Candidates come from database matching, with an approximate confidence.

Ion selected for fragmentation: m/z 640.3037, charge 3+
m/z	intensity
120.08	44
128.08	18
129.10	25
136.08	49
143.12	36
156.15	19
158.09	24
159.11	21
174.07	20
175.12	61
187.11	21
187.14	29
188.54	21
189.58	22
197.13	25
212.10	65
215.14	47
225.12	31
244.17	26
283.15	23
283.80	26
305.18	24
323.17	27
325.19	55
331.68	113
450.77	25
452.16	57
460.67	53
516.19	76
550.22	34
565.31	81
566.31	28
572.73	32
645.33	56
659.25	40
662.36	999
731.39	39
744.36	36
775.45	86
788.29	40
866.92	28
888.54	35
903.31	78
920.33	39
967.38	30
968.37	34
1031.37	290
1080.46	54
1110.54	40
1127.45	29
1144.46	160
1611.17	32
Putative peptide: SGM(ox)THEEDQLIPNLYR
Match probability: 0.99
Monoisotopic mass: 1917.8891 Da | Bonds covered: 8 of 15 | Protein: Pre-mRNA processing splicing factor PRP8 (PRP8, A0A125YYU2) | Location: 1557-1572 | Taxon: Toxoplasma gondii | Precursor neutral mass: 1917.889 Da | Order not fixed by the main ion series: S1-E6, N13-Y15
Matched peaks:
y1	175.12
y4	565.31
y5	662.36
y5²⁺	331.68
y6	775.45
y7	888.54
y9²⁺	566.31
b6	659.25
b7	788.29
b8	903.31
b8²⁺	452.16
b9	1031.37
b9²⁺	516.19
b10	1144.46
b10²⁺	572.73
y1-NH3	158.09
y5-NH3	645.33
y5-NH3²⁺	323.17
b9-CH4SO	967.38
b10-CH4SO	1080.46
PN internal	212.10
IPN internal	325.19
imm Y	136.08

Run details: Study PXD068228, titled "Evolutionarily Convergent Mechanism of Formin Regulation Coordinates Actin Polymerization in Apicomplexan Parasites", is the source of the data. Sample: Toxoplasma gondii ME49. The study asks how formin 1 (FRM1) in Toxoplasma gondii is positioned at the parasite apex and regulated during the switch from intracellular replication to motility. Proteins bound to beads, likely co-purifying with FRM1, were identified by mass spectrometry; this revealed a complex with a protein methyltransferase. Recorded for this sample: strain: ME49; extract: in-gel tryptic digest. The sample was digested using trypsin. Measured on Orbitrap Eclipse.